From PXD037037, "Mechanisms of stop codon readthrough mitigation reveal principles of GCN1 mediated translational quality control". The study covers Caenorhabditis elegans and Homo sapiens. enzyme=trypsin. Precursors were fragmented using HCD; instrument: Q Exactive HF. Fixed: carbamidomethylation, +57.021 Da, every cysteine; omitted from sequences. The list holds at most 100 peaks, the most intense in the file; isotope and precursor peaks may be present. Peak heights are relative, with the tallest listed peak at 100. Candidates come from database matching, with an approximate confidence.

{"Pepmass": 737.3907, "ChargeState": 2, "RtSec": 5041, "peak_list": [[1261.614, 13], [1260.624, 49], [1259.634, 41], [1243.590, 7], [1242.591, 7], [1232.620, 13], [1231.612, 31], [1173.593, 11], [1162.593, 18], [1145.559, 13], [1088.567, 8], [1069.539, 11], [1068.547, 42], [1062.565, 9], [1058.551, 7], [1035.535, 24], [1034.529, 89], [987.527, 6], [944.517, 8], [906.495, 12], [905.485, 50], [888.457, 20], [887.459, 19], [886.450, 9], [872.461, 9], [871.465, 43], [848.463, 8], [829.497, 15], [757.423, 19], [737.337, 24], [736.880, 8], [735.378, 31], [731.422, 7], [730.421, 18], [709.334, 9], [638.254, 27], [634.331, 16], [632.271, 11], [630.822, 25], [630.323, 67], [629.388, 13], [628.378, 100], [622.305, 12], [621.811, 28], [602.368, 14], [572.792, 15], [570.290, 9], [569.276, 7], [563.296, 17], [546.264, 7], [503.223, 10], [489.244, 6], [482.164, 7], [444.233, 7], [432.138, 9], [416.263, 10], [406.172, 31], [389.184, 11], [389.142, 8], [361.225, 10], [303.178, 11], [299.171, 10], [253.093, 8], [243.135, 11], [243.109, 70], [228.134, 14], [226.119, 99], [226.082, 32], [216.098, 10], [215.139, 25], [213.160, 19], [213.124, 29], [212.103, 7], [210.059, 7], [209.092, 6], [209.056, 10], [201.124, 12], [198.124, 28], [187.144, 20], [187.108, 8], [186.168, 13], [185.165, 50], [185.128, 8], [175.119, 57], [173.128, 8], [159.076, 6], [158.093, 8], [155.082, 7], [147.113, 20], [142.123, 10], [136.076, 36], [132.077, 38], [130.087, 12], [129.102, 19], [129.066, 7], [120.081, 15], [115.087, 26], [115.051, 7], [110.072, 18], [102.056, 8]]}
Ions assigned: {"175.119": "y1", "628.378": "y6", "757.423": "y7", "871.465": "y8", "1034.529": "y9", "1162.593": "y10", "1259.634": "y11", "630.323": "y11²⁺", "215.139": "b2", "158.093": "y1-NH3", "1145.559": "y10-NH3", "572.792": "y10-H2O²⁺", "621.811": "y11-NH3²⁺", "187.144": "a2", "389.184": "internal PQY", "406.172": "internal QYN", "503.223": "internal PQYN", "632.271": "internal PQYNE", "102.056": "imm(E)", "136.076": "imm(Y)", "629.388": "y6 M+1", "630.822": "y11²⁺ M+1", "872.461": "y8 M+1", "1035.535": "y9 M+1"}
Plausible peptides: {"LTPQYNEPGLSVR": 0.99}
Elemental formula: C65H104N18O21
Monoisotopic mass: 1472.7623 Da
Precursor mass error: +3.1 ppm
Order not fixed by the main ion series: L1-T2, P8-V12